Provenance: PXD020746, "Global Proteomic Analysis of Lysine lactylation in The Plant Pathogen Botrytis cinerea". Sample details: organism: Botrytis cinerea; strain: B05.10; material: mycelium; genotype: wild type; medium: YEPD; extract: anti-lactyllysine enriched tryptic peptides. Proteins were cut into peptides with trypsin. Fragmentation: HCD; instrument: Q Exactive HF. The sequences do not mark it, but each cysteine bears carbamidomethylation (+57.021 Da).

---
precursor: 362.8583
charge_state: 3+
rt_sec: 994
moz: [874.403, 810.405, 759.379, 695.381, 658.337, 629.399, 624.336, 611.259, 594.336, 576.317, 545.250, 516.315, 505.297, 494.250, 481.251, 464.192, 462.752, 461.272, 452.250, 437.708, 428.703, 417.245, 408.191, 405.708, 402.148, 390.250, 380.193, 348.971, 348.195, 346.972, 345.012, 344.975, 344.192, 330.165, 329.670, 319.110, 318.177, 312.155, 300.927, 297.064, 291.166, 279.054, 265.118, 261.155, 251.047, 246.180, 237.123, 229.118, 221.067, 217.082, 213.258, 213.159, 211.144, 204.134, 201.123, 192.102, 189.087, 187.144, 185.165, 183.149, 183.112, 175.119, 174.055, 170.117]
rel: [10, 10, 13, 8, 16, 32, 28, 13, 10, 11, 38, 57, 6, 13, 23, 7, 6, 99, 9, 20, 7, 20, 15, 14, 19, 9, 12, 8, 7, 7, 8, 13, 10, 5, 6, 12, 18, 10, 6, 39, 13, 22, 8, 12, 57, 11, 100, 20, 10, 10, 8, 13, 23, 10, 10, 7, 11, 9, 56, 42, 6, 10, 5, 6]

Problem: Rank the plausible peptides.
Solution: VLDTLHM(ox)GGK [confident]

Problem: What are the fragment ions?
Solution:
- a2, 185.165
- y2, 204.134
- b2, 213.159
- y3, 261.155
- internal-LDT-18, 312.155
- y6^2, 329.670
- internal-LDT, 330.165
- y4-64, 344.192
- y7-64^2, 348.195
- y7^2, 380.193
- y8-64^2, 405.708
- y4, 408.191
- y8-18^2, 428.703
- y8^2, 437.708
- y5-64, 481.251
- y9^2, 494.250
- y5, 545.250
- y6-64, 594.336
- y6, 658.337
- y7-64, 695.381
- y7, 759.379
- y8-64, 810.405
- y8, 874.403